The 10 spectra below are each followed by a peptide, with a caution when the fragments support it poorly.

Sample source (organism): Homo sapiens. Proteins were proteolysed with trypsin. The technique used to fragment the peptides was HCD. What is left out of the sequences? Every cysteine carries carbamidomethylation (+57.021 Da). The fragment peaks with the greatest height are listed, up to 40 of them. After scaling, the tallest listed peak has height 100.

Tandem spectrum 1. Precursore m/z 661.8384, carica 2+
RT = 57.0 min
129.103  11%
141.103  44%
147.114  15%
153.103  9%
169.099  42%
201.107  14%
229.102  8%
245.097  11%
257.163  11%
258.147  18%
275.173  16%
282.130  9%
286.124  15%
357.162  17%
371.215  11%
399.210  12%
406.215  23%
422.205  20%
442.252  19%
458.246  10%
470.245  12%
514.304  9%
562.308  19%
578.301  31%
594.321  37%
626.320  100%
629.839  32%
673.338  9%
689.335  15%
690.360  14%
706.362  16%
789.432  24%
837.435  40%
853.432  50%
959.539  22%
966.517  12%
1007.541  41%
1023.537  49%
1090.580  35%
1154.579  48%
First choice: APMGLFQGVM(+15.99)QK, 0.99
Modifications: oxidation on M10
Chemical formula: C58H95N15O16S2
Monoisotopic mass: 1321.6523 Da
Stretches of unproven order: G8-V9
Fragment ions: 129.10 = y1-H2O | 141.10 = a2 | 147.11 = y1 | 169.10 = b2 | 201.11 = int(PM-CO) | 229.10 = int(PM) | 257.16 = y2-H2O | 258.15 = y2-NH3 | 275.17 = y2 | 282.13 = b3-H2O | 286.12 = int(PMG) | 357.16 = b4 | 399.21 = int(PMGL) | 422.21 = y3 | 442.25 = a5 | 470.25 = b5 | 514.30 = y5-CH4SO | 578.30 = y5 | 594.32 = y11-CH4SO²⁺ | 626.32 = y11²⁺ | 629.84 = prec-CH4SO²⁺ | 689.34 = y6-NH3 | 706.36 = y6 | 789.43 = y7-CH4SO | 853.43 = y7 | 959.54 = y9-CH4SO | 966.52 = y8 | 1023.54 = y9 | 1090.58 = y10-CH4SO | 1154.58 = y10

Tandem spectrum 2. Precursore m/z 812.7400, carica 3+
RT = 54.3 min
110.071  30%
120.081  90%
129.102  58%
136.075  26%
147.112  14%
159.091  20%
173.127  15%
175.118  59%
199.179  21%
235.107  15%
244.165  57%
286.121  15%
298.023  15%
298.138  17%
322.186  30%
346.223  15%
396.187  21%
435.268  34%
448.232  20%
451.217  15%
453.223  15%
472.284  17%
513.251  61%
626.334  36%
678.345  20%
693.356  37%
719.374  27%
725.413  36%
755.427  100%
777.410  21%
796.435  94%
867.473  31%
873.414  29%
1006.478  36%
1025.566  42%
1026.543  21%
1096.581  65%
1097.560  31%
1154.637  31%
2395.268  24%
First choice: KNFESLSEAFSVASAAAVLSHNR selected as M+1, 0.75; else KN(+0.98)FESLSEAFSVASAAAVLSHNR, 0.10
Fragment ions (first sequence): 110.07 = imm(H) | 120.08 = imm(F) | 175.12 = y1 | 235.11 = int(FS) | 513.25 = y4 | 626.33 = y5 | 719.37 = b6 | 725.41 = y6 | 796.44 = y7 | 867.47 = y8 | 1006.48 = b9 | 1096.58 = y11

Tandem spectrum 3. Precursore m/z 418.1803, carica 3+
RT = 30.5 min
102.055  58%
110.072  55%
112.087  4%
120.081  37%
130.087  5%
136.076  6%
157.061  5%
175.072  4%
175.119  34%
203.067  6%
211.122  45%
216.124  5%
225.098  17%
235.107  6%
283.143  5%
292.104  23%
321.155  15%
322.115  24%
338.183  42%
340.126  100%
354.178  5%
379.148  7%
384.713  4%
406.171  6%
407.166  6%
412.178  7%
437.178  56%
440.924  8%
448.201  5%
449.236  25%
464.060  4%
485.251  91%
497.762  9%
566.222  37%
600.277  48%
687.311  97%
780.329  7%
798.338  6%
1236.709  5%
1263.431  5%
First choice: HSDPESDFYR, 0.99
Modifications: none
Chemical formula: C54H73N15O20
Monoisotopic mass: 1251.5156 Da
Stretches of unproven order: H1-S2
Fragment ions: 102.06 = imm(E) | 110.07 = imm(H) | 112.09 = imm(R-NH3) | 120.08 = imm(F) | 136.08 = imm(Y) | 175.07 = int(SD-CO) | 175.12 = y1 | 203.07 = int(SD) | 225.10 = b2 | 321.16 = y2-NH3 | 322.12 = b3-H2O | 338.18 = y2 | 340.13 = b3 | 412.18 = prec-H2O³⁺ | 437.18 = b4 | 448.20 = y7-H2O²⁺ | 485.25 = y3 | 566.22 = b5 | 600.28 = y4 | 687.31 = y5 | 798.34 = y6-H2O

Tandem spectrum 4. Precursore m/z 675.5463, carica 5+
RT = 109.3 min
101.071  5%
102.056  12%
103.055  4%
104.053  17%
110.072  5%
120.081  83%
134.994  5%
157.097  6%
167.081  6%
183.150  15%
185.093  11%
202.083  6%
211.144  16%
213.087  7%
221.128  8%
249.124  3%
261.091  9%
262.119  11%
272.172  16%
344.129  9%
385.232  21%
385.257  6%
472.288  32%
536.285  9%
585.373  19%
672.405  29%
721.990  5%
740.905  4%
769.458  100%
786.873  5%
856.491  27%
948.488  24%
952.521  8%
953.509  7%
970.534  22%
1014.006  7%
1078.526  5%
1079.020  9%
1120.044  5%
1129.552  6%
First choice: IPLPPHLCRPMPAQDTAMETFNSPSLSLPR, 0.90
Modifications: only the fixed ones
Chemical formula: C148H237N41O43S3
Monoisotopic mass: 3372.6781 Da
Stretches of unproven order: I1-P2, L3-A13, Q14-A17, T20-F21, P29-R30
Fragment ions: 101.07 = imm(Q) | 102.06 = imm(E) | 104.05 = imm(M) | 110.07 = imm(H) | 120.08 = imm(F) | 157.10 = int(SP-CO) | 167.08 = int(SP-H2O) | 183.15 = a2 | 185.09 = int(SP) | 202.08 = int(NS) | 211.14 = b2 | 221.13 = int(TF-CO) | 249.12 = int(TF) | 261.09 = int(ME) | 262.12 = int(FN) | 272.17 = y2 | 385.23 = y7²⁺ | 385.26 = y3 | 472.29 = y4 | 585.37 = y5 | 672.41 = y6 | 740.91 = b13²⁺ | 769.46 = y7 | 856.49 = y8 | 948.49 = b17²⁺ | 952.52 = y9-H2O | 953.51 = y9-NH3 | 970.53 = y9 | 1014.01 = b18²⁺ | 1078.53 = b19²⁺ | 1079.02 = b19²⁺ iso1 | 1120.04 = b20-H2O²⁺

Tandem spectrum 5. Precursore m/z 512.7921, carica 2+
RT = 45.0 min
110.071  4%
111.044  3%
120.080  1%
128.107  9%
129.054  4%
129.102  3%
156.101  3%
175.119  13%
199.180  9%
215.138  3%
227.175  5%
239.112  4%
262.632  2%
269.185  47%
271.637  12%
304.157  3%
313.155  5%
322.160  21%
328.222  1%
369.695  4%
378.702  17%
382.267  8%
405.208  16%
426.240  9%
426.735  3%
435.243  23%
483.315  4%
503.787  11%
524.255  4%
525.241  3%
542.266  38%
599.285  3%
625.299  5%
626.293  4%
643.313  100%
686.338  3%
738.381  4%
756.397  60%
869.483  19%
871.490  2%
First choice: (+42.01)-LLLTHTER, 0.99
Modifications: acetylation on the N-terminus
Chemical formula: C45H77N13O14
Monoisotopic mass: 1023.5713 Da
Stretches of unproven order: none
Fragment ions: 110.07 = imm(H) | 128.11 = a1 | 156.10 = b1 | 175.12 = y1 | 199.18 = int(LL-CO) | 215.14 = int(LT) | 227.18 = int(LL) | 239.11 = int(TH) | 262.63 = y4-H2O²⁺ | 269.19 = b2 | 271.64 = y4²⁺ | 304.16 = y2 | 313.16 = y5-H2O²⁺ | 322.16 = y5²⁺ | 328.22 = int(LLT) | 369.70 = y6-H2O²⁺ | 378.70 = y6²⁺ | 382.27 = b3 | 405.21 = y3 | 426.24 = y7-H2O²⁺ | 426.74 = y7-NH3²⁺ | 435.24 = y7²⁺ | 483.32 = b4 | 503.79 = prec-H2O²⁺ | 524.26 = y4-H2O | 525.24 = y4-NH3 | 542.27 = y4 | 625.30 = y5-H2O | 626.29 = y5-NH3 | 643.31 = y5 | 738.38 = y6-H2O | 756.40 = y6 | 869.48 = y7

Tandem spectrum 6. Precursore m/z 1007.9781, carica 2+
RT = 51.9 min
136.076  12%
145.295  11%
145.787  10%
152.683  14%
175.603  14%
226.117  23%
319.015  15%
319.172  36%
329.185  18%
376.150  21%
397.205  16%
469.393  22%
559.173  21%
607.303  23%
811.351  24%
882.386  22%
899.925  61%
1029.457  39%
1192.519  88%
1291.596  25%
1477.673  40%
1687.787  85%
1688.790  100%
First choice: TPQPIGEVYFAETFDSGR selected as M+1, 0.90
Modifications: none
Chemical formula: C91H132N22O30
Monoisotopic mass: 2012.9480 Da
Stretches of unproven order: T1-Q3, P4-I5, G6-E7, E12-D15, S16-R18
Fragment ions: 136.08 = imm(Y) | 226.12 = int(PQ) | 319.17 = y3 | 397.21 = int(PIGE) | 811.35 = y7 | 882.39 = y8 | 899.93 = y16-NH3²⁺ | 1029.46 = y9 | 1192.52 = y10 | 1291.60 = y11 | 1477.67 = y13 | 1687.79 = y15 | 1688.79 = y15 iso1

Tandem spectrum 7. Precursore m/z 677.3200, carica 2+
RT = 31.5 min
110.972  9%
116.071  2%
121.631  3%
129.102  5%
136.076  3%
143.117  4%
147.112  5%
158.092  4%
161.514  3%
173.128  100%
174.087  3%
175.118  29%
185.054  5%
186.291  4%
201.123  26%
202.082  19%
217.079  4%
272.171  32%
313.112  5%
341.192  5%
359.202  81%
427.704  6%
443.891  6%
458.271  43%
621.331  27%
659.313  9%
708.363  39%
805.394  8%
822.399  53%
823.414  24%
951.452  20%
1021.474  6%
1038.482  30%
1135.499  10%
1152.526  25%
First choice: SLNSENSYVSPR selected as M+1, 0.90
Modifications: none
Chemical formula: C56H89N17O22
Monoisotopic mass: 1351.6368 Da
Stretches of unproven order: S1-L2
Fragment ions: 136.08 = imm(Y) | 158.09 = y1-NH3 | 173.13 = a2 | 174.09 = int(NS-CO) | 175.12 = y1 | 201.12 = b2 | 202.08 = int(NS) | 272.17 = y2 | 341.19 = y3-H2O | 359.20 = y3 | 458.27 = y4 | 621.33 = y5 | 708.36 = y6 | 822.40 = y7 | 951.45 = y8 | 1038.48 = y9 | 1135.50 = y10-NH3 | 1152.53 = y10

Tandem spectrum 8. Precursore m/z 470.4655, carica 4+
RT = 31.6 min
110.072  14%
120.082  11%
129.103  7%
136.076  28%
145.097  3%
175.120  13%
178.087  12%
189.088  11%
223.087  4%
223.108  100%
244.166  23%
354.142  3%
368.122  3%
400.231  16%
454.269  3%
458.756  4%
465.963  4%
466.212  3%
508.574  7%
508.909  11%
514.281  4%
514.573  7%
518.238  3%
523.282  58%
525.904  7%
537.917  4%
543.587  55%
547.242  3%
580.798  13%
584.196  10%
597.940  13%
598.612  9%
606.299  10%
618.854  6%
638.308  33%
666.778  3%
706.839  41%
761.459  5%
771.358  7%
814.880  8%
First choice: SYSEHDDERVNFPQR, 0.99
Modifications: none
Chemical formula: C79H115N25O29
Monoisotopic mass: 1877.8293 Da
Stretches of unproven order: R9-N11, P13-Q14
Fragment ions: 110.07 = imm(H) | 120.08 = imm(F) | 136.08 = imm(Y) | 175.12 = y1 | 223.11 = a2 | 354.14 = int(SEH) | 368.12 = int(HDD) | 400.23 = y3 | 458.76 = y7²⁺ | 465.96 = prec-H2O⁴⁺ | 466.21 = prec-NH3⁴⁺ | 514.28 = y8-H2O²⁺ | 514.57 = y12³⁺ | 523.28 = y8²⁺ | 543.59 = y13³⁺ | 580.80 = y9²⁺ | 597.94 = y14³⁺ | 638.31 = y10²⁺ | 666.78 = b11²⁺ | 706.84 = y11²⁺ | 771.36 = y12²⁺ | 814.88 = y13²⁺

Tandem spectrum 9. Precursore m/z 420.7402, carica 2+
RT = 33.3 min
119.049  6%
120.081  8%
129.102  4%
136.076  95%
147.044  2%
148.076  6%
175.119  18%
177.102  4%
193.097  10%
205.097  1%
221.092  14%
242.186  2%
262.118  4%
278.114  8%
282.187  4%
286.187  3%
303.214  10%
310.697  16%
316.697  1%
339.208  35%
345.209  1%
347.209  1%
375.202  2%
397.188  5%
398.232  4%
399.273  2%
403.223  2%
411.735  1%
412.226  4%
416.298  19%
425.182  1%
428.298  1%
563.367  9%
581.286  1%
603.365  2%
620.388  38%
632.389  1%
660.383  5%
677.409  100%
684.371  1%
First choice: YGGFLKR, 0.99
Modifications: none
Chemical formula: C40H61N11O9
Monoisotopic mass: 839.4654 Da
Stretches of unproven order: none
Fragment ions: 120.08 = imm(F) | 136.08 = imm(Y) | 175.12 = y1 | 177.10 = int(GF-CO) | 193.10 = a2 | 205.10 = int(GF) | 221.09 = b2 | 242.19 = int(LK) | 262.12 = int(GGF) | 278.11 = b3 | 282.19 = y4²⁺ | 286.19 = y2-NH3 | 303.21 = y2 | 310.70 = y5²⁺ | 339.21 = y6²⁺ | 375.20 = int(GGFL) | 397.19 = a4 | 399.27 = y3-NH3 | 411.74 = prec-H2O²⁺ | 412.23 = prec-NH3²⁺ | 416.30 = y3 | 425.18 = b4 | 563.37 = y4 | 603.37 = y5-NH3 | 620.39 = y5 | 660.38 = y6-NH3 | 677.41 = y6

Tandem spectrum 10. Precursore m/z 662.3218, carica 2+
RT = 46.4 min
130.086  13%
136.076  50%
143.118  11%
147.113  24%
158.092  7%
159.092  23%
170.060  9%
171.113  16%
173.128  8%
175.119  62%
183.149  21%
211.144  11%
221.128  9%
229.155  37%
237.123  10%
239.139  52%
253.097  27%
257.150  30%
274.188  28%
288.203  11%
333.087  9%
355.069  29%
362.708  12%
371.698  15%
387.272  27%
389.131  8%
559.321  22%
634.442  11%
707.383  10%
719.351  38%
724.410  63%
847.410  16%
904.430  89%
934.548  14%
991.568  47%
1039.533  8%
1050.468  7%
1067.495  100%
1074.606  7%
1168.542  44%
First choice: (+42.01)-ITYGQCGDVLR, 0.99
Modifications: acetylation on the N-terminus
Chemical formula: C56H90N16O19S
Monoisotopic mass: 1322.6289 Da
Stretches of unproven order: G7-D8
Fragment ions: 136.08 = imm(Y) | 158.09 = y1-NH3 | 175.12 = y1 | 229.16 = a2 | 239.14 = b2-H2O | 257.15 = b2 | 288.20 = y2 | 333.09 = int(CGD) | 387.27 = y3 | 559.32 = y5 | 719.35 = y6 | 847.41 = y7 | 904.43 = y8 | 1050.47 = y9-NH3 | 1067.50 = y9 | 1168.54 = y10